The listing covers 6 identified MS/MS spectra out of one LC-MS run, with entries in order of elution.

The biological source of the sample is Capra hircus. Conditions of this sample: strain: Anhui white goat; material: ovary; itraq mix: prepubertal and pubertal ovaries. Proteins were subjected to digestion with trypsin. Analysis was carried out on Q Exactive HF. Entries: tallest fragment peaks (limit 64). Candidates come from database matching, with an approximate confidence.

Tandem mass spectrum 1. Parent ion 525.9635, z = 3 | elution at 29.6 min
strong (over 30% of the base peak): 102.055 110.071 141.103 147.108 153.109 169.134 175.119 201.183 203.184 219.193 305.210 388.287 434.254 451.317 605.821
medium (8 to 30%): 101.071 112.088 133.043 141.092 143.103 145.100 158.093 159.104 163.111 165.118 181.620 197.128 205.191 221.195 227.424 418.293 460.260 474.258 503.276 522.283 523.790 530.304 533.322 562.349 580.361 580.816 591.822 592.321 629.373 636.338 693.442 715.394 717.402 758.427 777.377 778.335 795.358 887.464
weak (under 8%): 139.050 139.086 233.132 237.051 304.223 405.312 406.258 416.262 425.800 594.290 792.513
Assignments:
m/z 101.071: immonium Q
m/z 102.055: immonium E
m/z 112.088: immonium R-NH3
m/z 158.093: y1-NH3
m/z 175.119: y1
m/z 305.210: tag ion
m/z 416.262: y3
m/z 418.293: b1
m/z 474.258: b5^2+
m/z 522.283: y8^2+
m/z 523.790: b6^2+
m/z 530.304: y4
m/z 533.322: b2
m/z 580.816: b7^2+
m/z 629.373: y5
m/z 636.338: b8-NH3^2+
m/z 758.427: y6
m/z 887.464: y7
Suggested sequence: [iTRAQ8plex]-IDREEVNQLR
Probability correct: 0.90
Precursor mass error: +0.2 ppm
Matched intensity: 26%
Observed mass: 1574.869 Da
Stretches of unproven order: Q8-L9

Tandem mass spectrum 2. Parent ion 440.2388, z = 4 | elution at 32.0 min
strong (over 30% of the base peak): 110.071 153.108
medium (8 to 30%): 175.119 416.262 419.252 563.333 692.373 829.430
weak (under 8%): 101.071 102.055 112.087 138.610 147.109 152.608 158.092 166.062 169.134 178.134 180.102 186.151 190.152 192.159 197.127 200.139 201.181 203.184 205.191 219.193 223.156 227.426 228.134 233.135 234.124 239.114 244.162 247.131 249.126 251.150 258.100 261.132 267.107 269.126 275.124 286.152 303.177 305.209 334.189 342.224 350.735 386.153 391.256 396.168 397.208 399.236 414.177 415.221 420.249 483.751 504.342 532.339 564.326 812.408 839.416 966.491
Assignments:
m/z 101.071: immonium Q
m/z 102.055: immonium E
m/z 110.071: immonium H
m/z 112.087: immonium R-NH3
m/z 158.092: y1-NH3
m/z 175.119: y1
m/z 223.156: internal LH-CO
m/z 239.114: internal HE-CO
m/z 247.131: internal HH-CO
m/z 251.150: internal LH
m/z 267.107: internal HE
m/z 275.124: internal HH
m/z 286.152: y2-NH3
m/z 303.177: y2
m/z 391.256: a1
m/z 396.168: internal HEF-H2O
m/z 399.236: y3-NH3
m/z 414.177: internal HEF
m/z 415.221: y6^2+
m/z 416.262: y3
m/z 419.252: b1
m/z 483.751: y7^2+
m/z 504.342: a2
m/z 532.339: b2
m/z 563.333: y4
m/z 692.373: y5
m/z 812.408: y6-NH3
m/z 829.430: y6
m/z 966.491: y7
Suggested sequence: [iTRAQ8plex]-NLM[Oxidation]LHHEFLQR
Probability correct: 0.99
Precursor mass error: -5.0 ppm
Matched intensity: 58%
Observed mass: 1756.926 Da
Stretches of unproven order: M3-L4

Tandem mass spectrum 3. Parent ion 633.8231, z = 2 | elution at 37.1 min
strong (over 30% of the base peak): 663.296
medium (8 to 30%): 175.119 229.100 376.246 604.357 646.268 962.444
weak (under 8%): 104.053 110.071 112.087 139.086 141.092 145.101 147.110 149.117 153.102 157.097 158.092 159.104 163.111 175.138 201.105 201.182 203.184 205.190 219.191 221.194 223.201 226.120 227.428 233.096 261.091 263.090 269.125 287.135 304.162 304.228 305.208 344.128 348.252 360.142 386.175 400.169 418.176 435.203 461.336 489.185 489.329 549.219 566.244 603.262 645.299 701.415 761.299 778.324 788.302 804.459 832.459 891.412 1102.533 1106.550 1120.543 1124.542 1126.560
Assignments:
m/z 104.053: immonium M
m/z 112.087: immonium R-NH3
m/z 158.092: y1-NH3
m/z 175.119: y1
m/z 201.105: internal PM-CO
m/z 229.100: internal PM
m/z 233.096: internal ME-CO
m/z 261.091: internal ME
m/z 263.090: internal MM
m/z 287.135: y2-NH3
m/z 304.162: y2
m/z 344.128: internal DPM
m/z 348.252: a1
m/z 360.142: internal PMM
m/z 376.246: b1
m/z 418.176: y3-NH3
m/z 435.203: y3
m/z 461.336: a2
m/z 489.185: internal PMME
m/z 489.329: b2
m/z 549.219: y4-NH3
m/z 566.244: y4
m/z 604.357: b3
m/z 646.268: y5-NH3
m/z 663.296: y5
m/z 701.415: b4
m/z 761.299: y6-NH3
m/z 778.324: y6
m/z 804.459: a5
m/z 832.459: b5
m/z 891.412: y7
Suggested sequence: [iTRAQ8plex]-ALDPMMER
Probability correct: 0.99
Precursor mass error: -7.8 ppm
Matched intensity: 74%
Observed mass: 1265.632 Da
Stretches of unproven order: none

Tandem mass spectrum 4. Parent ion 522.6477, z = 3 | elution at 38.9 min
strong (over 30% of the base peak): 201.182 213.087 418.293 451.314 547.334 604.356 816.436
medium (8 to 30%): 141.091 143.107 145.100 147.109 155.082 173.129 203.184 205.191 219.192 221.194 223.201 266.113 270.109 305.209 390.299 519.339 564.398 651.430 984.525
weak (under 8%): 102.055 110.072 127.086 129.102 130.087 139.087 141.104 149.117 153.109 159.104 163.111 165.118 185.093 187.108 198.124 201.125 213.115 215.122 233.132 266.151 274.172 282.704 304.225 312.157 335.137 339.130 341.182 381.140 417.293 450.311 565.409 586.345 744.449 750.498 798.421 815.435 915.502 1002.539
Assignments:
m/z 102.055: immonium E
m/z 127.086: internal GP-CO
m/z 155.082: internal GP
m/z 185.093: internal PD-CO
m/z 187.108: internal VS
m/z 213.087: internal PD
m/z 270.109: internal GPD
m/z 282.704: y2^2+
m/z 305.209: tag ion
m/z 390.299: a1
m/z 418.293: b1
m/z 451.314: y1
m/z 519.339: a2
m/z 547.334: b2
m/z 564.398: y2
m/z 586.345: b3-H2O
m/z 604.356: b3
m/z 651.430: y3
m/z 750.498: y4
m/z 798.421: b5-H2O
m/z 816.436: b5
m/z 915.502: b6
m/z 984.525: b7-H2O
m/z 1002.539: b7
Suggested sequence: [iTRAQ8plex]-LEGPDVSLK[iTRAQ8plex]
Probability correct: 0.99
Precursor mass error: -4.7 ppm
Matched intensity: 63%
Taxon: Capra hircus
Observed mass: 1564.921 Da
Stretches of unproven order: P4-D5

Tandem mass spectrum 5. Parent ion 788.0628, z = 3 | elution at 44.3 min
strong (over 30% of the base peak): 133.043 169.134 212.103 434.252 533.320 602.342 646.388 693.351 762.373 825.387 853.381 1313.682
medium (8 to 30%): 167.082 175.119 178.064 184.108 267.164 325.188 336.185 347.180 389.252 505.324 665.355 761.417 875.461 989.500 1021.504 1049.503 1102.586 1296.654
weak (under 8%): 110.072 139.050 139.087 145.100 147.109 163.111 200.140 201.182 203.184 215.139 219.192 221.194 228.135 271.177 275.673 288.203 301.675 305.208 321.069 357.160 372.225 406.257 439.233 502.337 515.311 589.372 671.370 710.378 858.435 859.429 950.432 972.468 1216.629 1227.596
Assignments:
m/z 133.043: immonium C(cam)
m/z 175.119: y1
m/z 184.108: internal PN-CO
m/z 200.140: internal NL-CO
m/z 212.103: internal PN
m/z 215.139: internal IT
m/z 228.135: internal NL
m/z 271.177: y2-NH3
m/z 288.203: y2
m/z 321.069: internal C[Carbamidomethyl]C[Carbamidomethyl]
m/z 325.188: internal PNL
m/z 357.160: internal C[Carbamidomethyl]PV
m/z 372.225: y3-NH3
m/z 389.252: y3
m/z 406.257: a1
m/z 434.252: b1
m/z 439.233: internal PNLN
m/z 502.337: y4
m/z 505.324: a2
m/z 515.311: b2-H2O
m/z 533.320: b2
m/z 589.372: y5
m/z 646.388: y6
m/z 665.355: a3
m/z 693.351: b3
m/z 761.417: y7
m/z 825.387: a4
m/z 853.381: b4
m/z 858.435: y8-NH3
m/z 875.461: y8
m/z 950.432: b5
m/z 972.468: y9-NH3
m/z 989.500: y9
m/z 1049.503: b6
m/z 1102.586: y10
m/z 1216.629: y11
m/z 1296.654: y12-NH3
m/z 1313.682: y12
Suggested sequence: [iTRAQ8plex]-EVC[Carbamidomethyl]C[Carbamidomethyl]PVPNLNNDGSITLR
Probability correct: 0.99
Precursor mass error: -2.5 ppm
Matched intensity: 73%
Observed mass: 2361.167 Da
Stretches of unproven order: none

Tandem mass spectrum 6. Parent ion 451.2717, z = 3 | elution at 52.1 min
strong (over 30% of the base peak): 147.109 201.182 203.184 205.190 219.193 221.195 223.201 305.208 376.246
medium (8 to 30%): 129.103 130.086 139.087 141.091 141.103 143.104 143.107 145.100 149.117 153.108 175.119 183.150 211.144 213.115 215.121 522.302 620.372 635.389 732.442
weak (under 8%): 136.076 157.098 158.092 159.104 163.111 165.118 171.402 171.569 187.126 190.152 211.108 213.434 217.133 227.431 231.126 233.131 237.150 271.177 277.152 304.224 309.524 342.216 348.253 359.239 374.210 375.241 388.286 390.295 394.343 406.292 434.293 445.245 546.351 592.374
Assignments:
m/z 136.076: immonium Y
m/z 158.092: y1-NH3
m/z 175.119: y1
m/z 271.177: y2-NH3
m/z 342.216: y3-NH3
m/z 348.253: a1
m/z 359.239: y3
m/z 376.246: b1
m/z 522.302: y4
m/z 592.374: a3
m/z 620.372: b3
m/z 635.389: y5
m/z 732.442: y6
Suggested sequence: [iTRAQ8plex]-APFPLYALR
Probability correct: 0.99
Precursor mass error: -2.5 ppm
Matched intensity: 20%
Observed mass: 1350.793 Da
Stretches of unproven order: P2-F3, A7-L8